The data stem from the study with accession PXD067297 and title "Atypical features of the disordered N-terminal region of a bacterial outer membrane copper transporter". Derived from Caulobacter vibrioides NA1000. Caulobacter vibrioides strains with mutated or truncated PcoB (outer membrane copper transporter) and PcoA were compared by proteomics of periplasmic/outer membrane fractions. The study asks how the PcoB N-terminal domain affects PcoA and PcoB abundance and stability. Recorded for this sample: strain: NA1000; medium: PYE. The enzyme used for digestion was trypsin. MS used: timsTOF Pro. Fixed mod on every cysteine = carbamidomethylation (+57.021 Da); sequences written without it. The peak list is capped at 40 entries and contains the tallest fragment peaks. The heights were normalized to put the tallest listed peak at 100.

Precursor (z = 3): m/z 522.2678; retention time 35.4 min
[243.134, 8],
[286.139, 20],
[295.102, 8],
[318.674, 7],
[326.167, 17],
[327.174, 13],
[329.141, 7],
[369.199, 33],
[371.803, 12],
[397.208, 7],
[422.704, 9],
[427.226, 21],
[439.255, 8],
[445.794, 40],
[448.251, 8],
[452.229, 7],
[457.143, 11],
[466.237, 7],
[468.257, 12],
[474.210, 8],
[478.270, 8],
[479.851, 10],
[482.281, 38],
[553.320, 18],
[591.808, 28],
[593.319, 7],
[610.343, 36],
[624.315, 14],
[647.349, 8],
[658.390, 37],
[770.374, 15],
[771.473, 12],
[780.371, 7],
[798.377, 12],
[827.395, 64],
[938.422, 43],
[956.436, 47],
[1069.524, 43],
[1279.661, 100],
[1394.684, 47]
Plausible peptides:
  GLDPLIEGCGALGHR, 0.99
Mods: only the fixed ones | Formula: C66H109N21O21S | Explained intensity: 68% | Backbone bonds with an ion: 11 of 14 | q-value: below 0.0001 | Source protein: Exopolyphosphatase (ppx1, A0A0H3C928) | Residues: 307-321 | Neutral mass: 1563.782 Da | Order not fixed by the main ion series: G1-L2, G13-R15
Fragment matches: 243.134: internal IE, 286.139: b3, 369.199: y3, 427.226: y12^3, 439.255: internal LDPL, 478.270: b5-18, 482.281: y4, 553.320: y5, 591.808: y11^2, 593.319: y6-17, 610.343: y6, 770.374: y7, 827.395: y8, 938.422: y9-18, 956.436: y9, 1069.524: y10, 1279.661: y12, 1394.684: y13